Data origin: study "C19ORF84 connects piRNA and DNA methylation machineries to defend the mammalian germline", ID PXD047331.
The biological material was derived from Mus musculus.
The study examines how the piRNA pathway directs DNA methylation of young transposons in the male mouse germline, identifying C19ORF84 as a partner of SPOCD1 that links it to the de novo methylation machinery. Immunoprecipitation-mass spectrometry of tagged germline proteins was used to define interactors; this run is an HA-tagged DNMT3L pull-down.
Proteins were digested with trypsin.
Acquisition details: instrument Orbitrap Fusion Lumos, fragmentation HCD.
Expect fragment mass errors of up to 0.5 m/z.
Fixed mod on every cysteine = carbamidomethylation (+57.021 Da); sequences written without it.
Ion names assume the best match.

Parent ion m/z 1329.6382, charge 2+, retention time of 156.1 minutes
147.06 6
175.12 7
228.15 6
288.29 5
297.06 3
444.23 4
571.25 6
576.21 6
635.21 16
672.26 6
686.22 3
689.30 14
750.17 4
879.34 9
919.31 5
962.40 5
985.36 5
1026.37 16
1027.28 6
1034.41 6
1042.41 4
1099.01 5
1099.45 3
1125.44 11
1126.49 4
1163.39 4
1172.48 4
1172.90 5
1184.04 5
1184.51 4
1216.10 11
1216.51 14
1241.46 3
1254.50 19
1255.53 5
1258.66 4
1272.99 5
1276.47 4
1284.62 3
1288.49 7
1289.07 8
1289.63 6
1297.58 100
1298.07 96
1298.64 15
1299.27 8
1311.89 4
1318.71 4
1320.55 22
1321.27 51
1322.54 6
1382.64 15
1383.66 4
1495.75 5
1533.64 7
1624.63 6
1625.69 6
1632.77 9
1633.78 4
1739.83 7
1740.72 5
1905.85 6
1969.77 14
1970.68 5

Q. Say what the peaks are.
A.
mz,ion
175.12,y1
288.29,y2
635.21,y5
750.17,y6
879.34,y7
1026.37,y8
1125.44,y9
1254.50,y10
1382.64,y11
1495.75,y12
1624.63,y13
1739.83,y14
1969.77,y16
985.36,y16++
1099.01,y18++
1172.48,y19++
1216.51,y20++
228.15,b2
576.21,b5
689.30,b6
919.31,b8
1034.41,b9
1163.39,b10
1276.47,b11
1533.64,b13
1632.77,b14
297.06,b3-H2O
444.23,b4-H2O
672.26,b6-NH3
1258.66,b11-H2O
1320.55,p-H2O++
1027.28,y8 iso1
1126.49,y9 iso1
1255.53,y10 iso1
1383.66,y11 iso1
1625.69,y13 iso1
1633.78,b14 iso1
1740.72,y14 iso1
1970.68,y16 iso1

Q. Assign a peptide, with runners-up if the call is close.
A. NLSFNITEDELKEVFEDAM[Oxidation]EIR, 99%